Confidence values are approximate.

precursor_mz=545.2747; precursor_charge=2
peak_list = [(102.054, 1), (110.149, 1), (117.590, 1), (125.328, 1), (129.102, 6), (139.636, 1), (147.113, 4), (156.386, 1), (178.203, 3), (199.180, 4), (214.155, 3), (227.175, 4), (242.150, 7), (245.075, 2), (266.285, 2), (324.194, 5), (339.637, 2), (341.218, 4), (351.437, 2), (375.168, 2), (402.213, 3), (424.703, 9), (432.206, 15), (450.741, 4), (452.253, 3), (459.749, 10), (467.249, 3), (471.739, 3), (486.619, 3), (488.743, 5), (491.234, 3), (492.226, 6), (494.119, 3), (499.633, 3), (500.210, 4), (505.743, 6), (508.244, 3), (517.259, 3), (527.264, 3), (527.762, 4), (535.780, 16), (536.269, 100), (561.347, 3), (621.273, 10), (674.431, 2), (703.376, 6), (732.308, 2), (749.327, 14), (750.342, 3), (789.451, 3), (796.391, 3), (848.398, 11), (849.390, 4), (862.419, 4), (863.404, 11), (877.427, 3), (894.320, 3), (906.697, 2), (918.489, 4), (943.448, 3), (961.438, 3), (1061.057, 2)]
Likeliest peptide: QLVQESEEK
Chance of being right: 98%
Runners-up: none found
Monoisotopic mass: 1088.5350 Da
Error: -0.1 ppm
Intensity explained: 51%
Backbone bonds with an ion: 5 of 8
Precursor neutral mass: 1088.535 Da
Residues the ladder does not order: Q1-L2, S6-E8
Fragment matches:
m/z 102.054: E immonium
m/z 129.102: y1-H2O
m/z 147.113: y1
m/z 214.155: a2
m/z 242.150: b2
m/z 324.194: b3-NH3
m/z 341.218: b3
m/z 375.168: y6(2+)
m/z 424.703: y7(2+)
m/z 452.253: b4-NH3
m/z 492.226: y4
m/z 536.269: precursor-H2O(2+)
m/z 621.273: y5
m/z 732.308: y6-NH3
m/z 749.327: y6
m/z 848.398: y7

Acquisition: Sample details: run type: standard. Peptide fragmentation: HCD. No biological sample was used; the peptides were synthesised.